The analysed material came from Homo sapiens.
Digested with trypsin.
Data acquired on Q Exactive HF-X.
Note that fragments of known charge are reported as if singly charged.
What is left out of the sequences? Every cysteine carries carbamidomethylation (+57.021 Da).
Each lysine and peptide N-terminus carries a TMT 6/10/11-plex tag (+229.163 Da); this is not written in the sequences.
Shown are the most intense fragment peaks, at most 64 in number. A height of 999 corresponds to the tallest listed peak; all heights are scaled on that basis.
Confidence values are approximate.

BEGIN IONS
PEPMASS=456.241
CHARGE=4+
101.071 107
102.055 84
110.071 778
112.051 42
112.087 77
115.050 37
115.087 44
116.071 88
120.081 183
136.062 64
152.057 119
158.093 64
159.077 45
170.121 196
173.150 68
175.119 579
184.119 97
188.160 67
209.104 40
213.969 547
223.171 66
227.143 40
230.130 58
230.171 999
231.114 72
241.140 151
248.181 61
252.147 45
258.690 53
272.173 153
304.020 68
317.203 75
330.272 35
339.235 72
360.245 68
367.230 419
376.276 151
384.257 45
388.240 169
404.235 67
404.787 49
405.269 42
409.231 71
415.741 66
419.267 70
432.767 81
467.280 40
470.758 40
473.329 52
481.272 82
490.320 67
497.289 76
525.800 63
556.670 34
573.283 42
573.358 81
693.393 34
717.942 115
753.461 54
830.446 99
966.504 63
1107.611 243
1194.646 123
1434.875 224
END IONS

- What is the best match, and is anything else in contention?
  HNM[Oxidation]SGGEFQGKR [0.99]

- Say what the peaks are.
  101.071,imm. Q
102.055,imm. E
110.071,imm. H
112.087,imm. R-NH3
120.081,imm. F
158.093,y1-NH3+
175.119,y1+
184.119,b1++
230.171,intact tag
241.140,b2++
339.235,a1+
367.230,b1+
432.767,y5++
481.272,b2+
497.289,y6++
525.800,y7++
1107.611,y8+
1194.646,y9+

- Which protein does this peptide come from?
  Mediator of RNA polymerase II transcription subunit 1 (MED1, Q15648), residues 1344 to 1355.

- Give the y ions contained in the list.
  y1, y5, y6, y7, y8 and y9.

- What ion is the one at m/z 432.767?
  The signal at m/z 432.767 is annotated y5++: the last 5 residues (FQGKR), charge 2+.

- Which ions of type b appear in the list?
  b1 and b2.